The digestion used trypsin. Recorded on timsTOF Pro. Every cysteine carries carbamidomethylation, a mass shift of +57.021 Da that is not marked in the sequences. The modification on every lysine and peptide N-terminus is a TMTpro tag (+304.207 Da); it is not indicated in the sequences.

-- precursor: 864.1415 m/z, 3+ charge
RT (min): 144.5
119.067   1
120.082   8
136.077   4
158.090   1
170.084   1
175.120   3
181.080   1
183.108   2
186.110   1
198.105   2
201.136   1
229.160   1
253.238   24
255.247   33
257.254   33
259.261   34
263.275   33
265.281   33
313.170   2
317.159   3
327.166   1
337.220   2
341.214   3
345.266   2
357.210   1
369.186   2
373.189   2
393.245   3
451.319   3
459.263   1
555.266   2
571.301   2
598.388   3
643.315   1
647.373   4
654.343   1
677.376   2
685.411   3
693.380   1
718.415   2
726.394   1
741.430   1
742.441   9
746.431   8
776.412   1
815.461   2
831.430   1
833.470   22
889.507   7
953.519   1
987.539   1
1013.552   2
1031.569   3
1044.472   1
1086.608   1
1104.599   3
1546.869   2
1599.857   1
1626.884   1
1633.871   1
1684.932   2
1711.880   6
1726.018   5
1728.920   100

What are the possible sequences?
LGGDVSPTQIDVSQFGSFK, firm

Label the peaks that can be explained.
immonium F 120.082, y1 451.319, y2 598.388, b4 647.373, y3 685.411, y4 742.441, b5 746.431, b6-H2O 815.461, b6 833.470, y5 889.507, b8-H2O 1013.552, b8 1031.569, y7 1104.599

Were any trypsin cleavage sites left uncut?
None.

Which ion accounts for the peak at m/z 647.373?
The peak at m/z 647.373 belongs to b4, i.e. the first 4 residues (LGGD), charge 1+.